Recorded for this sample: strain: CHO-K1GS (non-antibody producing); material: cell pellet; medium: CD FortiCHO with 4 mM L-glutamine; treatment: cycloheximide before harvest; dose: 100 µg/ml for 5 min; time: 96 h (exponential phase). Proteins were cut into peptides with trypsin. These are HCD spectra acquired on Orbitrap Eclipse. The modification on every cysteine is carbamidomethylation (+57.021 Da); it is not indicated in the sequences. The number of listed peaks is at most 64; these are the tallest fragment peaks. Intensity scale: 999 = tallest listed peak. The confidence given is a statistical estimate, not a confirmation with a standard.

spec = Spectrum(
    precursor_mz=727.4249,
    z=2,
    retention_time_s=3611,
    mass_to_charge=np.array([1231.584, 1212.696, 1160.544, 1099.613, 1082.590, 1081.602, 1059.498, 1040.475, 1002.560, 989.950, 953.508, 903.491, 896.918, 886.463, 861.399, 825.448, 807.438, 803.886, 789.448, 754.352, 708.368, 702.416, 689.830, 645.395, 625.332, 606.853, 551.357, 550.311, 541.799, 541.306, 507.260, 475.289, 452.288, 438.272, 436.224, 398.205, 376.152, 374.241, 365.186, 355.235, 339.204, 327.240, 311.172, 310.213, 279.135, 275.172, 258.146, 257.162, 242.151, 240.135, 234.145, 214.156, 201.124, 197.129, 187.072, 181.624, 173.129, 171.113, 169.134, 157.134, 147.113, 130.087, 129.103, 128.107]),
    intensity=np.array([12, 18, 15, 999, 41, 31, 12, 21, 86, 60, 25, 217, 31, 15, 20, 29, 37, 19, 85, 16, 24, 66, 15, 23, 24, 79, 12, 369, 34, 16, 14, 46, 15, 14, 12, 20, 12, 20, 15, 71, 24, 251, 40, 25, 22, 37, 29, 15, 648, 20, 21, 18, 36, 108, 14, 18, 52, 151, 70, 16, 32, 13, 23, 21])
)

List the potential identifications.
* LGALPVNSGGLTVQK, firm, 99%

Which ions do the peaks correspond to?
* 129.103 = y1-H2O
* 130.087 = y1-NH3
* 147.113 = y1
* 169.134 = internal PV-CO
* 171.113 = b2
* 173.129 = internal TV-CO
* 197.129 = internal PV
* 201.124 = internal TV
* 214.156 = a3
* 242.151 = b3
* 257.162 = y2-H2O
* 258.146 = y2-NH3
* 275.172 = y2
* 310.213 = internal LPV
* 311.172 = internal PVN
* 327.240 = a4
* 339.204 = internal GALP
* 355.235 = b4
* 374.241 = y3
* 398.205 = internal PVNS
* 452.288 = b5
* 475.289 = y4
* 541.306 = y11-H2O^2
* 541.799 = y11-NH3^2
* 550.311 = y11^2
* 551.357 = b6
* 606.853 = y12^2
* 645.395 = y6
* 702.416 = y7
* 789.448 = y8
* 886.463 = y9-NH3
* 903.491 = y9
* 1002.560 = y10
* 1081.602 = y11-H2O
* 1082.590 = y11-NH3
* 1099.613 = y11
* 1212.696 = y12

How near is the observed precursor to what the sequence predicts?
The calculated m/z comes out at 727.4223, for an error of +3.6 ppm.

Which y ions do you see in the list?
y1, y2, y3, y4, y6, y7, y8, y9, y10, y11 and y12.

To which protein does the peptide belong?
Ribosomal RNA processing protein 1 homolog B isoform X2 (Rrp1b, A0A8C2LUX2), residues 525 to 539 (shared; other genes: 2).

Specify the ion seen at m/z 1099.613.
m/z 1099.613 is labelled y11, which refers to the last 11 residues (PVNSGGLTVQK), charge 1+.